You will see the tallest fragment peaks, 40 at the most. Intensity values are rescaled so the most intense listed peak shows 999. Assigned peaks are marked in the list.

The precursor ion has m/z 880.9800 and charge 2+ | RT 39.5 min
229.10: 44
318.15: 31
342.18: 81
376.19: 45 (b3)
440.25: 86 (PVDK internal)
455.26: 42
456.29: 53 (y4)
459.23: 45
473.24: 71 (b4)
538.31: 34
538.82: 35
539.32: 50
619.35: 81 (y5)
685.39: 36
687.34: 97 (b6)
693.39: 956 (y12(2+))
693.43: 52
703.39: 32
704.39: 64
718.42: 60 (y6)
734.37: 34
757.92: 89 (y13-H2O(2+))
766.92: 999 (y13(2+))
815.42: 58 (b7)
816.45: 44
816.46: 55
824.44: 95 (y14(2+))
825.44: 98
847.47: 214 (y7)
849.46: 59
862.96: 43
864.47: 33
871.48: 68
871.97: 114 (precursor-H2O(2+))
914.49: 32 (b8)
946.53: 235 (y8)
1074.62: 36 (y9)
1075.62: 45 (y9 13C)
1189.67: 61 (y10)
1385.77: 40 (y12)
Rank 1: LDFPVDKVEVYAPIR
P(correct): 0.99
Modifications: none | Calculated monoisotopic mass: 1759.9509 Da | Precursor mass error: -3.1 ppm | Matched intensity: 78%

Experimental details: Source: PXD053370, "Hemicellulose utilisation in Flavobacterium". Sample species: Flavobacterium sp. F52. Sample conditions: strain: DSM2064 (UW101); material: whole cells; medium: minimal A medium with xyloglucan. Digest: trypsin. The experiment used Orbitrap Fusion as its mass spectrometer.